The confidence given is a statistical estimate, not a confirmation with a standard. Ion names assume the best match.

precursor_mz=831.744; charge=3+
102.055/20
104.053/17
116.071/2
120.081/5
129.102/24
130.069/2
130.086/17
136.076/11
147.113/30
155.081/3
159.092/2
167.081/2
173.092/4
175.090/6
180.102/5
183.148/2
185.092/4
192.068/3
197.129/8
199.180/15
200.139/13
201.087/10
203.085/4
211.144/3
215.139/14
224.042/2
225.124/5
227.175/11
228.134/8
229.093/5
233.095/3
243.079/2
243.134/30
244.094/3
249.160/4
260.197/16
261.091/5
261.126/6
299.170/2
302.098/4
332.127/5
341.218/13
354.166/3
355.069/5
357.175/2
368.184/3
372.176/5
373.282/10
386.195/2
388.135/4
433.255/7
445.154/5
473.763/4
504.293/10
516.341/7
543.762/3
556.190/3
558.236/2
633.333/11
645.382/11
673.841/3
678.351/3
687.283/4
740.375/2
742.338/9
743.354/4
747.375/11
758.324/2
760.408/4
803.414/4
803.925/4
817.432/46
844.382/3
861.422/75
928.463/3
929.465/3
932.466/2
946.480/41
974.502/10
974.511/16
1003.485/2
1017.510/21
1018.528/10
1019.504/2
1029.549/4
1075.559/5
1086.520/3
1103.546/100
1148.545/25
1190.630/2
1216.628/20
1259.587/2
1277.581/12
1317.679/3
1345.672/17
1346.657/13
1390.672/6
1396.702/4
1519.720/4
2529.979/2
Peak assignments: {"147.113": "y1", "260.197": "y2", "373.282": "y3", "516.341": "y4", "645.382": "y5", "760.408": "y6", "817.432": "y7", "946.480": "y8", "1017.510": "y9", "1148.545": "y10", "1277.581": "y11", "1390.672": "y12", "1519.720": "y13", "433.255": "b3", "504.293": "b4", "633.333": "b5", "747.375": "b6", "861.422": "b7", "974.502": "b8", "1103.546": "b9", "1216.628": "b10", "1345.672": "b11", "129.102": "y1-H2O", "130.086": "y1-NH3", "928.463": "y8-H2O", "1259.587": "y11-H2O", "844.382": "b7-NH3", "1086.520": "b9-NH3", "543.762": "b9-NH3(2+)", "1075.559": "a9", "1317.679": "a11", "173.092": "int AE-CO", "175.090": "int MA-CO", "199.180": "int LL-CO", "200.139": "int NI-CO", "201.087": "int AE", "203.085": "int MA", "215.139": "int IE-CO", "225.124": "int IE-H2O", "227.175": "int LL", "228.134": "int NI", "229.093": "int NN", "233.095": "int EM-CO", "243.079": "int EM-H2O", "243.134": "int IE", "244.094": "int EN", "261.091": "int EM", "302.098": "int EGD", "332.127": "int EMA", "354.166": "int EIE-H2O", "357.175": "int NIE", "368.184": "int EE(+14.02)L-H2O", "372.176": "int EIE", "386.195": "int EE(+14.02)L", "388.135": "int DEE(+14.02)", "445.154": "int GDEE(+14.02)", "102.055": "imm(E)", "104.053": "imm(M)", "136.076": "imm(Y)"}
Peptide call: RYLAENNIEIEMAEGDEE(+14.02)LLK
Match confidence: probable, 85%
Formula: C107H173N27O39S
Share of listed intensity explained: 82%
Bond coverage: 18 of 20
Protein's organism: Bacillus subtilis
Precursor neutral mass: 2492.210 Da
Order taken from the database: R1-L3

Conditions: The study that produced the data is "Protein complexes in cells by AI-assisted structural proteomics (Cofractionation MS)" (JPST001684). The sample under study is from Bacillus subtilis subsp. subtilis str. 168. The sample: strain: 168. Digestion: trypsin. MS/MS acquired on Q Exactive.